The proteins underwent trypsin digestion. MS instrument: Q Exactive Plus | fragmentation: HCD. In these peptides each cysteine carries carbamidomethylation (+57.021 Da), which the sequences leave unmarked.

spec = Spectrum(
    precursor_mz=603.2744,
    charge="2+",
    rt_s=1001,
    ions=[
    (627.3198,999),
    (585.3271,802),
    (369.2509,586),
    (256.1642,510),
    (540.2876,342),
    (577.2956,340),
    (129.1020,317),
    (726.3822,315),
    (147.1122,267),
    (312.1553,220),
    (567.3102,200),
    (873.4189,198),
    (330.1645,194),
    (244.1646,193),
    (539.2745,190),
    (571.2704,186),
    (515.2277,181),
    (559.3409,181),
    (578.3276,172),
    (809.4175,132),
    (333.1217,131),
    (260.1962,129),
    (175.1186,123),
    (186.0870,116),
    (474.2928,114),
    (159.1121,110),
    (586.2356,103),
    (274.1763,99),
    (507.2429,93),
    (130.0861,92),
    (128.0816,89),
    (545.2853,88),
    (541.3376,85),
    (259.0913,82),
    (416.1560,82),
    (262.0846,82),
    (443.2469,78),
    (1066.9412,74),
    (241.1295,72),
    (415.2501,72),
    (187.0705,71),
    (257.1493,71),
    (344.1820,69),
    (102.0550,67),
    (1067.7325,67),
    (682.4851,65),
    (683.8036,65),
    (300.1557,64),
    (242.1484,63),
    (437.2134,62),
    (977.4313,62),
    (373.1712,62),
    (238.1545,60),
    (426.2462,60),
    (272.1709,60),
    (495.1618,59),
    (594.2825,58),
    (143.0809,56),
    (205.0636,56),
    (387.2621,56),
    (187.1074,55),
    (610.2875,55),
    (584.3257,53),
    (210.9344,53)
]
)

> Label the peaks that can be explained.
y1 +R = 175.1186 | y2 +P = 272.1709 | y4 +GP = 426.2462 | y6 +GG = 540.2876 | y7 +S = 627.3198 | y8 +V = 726.3822 | y9 +M(+15.99) = 873.4189 | y9²⁺ = 437.2134 | b3 +AGG = 186.0870 | b4 +M(+15.99) = 333.1217 | y7-NH3 = 610.2875 | b5-CH4SO = 416.1560 | b6-CH4SO = 515.2277 | parent-CH4SO²⁺ = 571.2704 | internal GGM(+15.99) = 262.0846

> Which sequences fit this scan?
AGGM(+15.99)M(+15.99)VSGGGPPR [secure]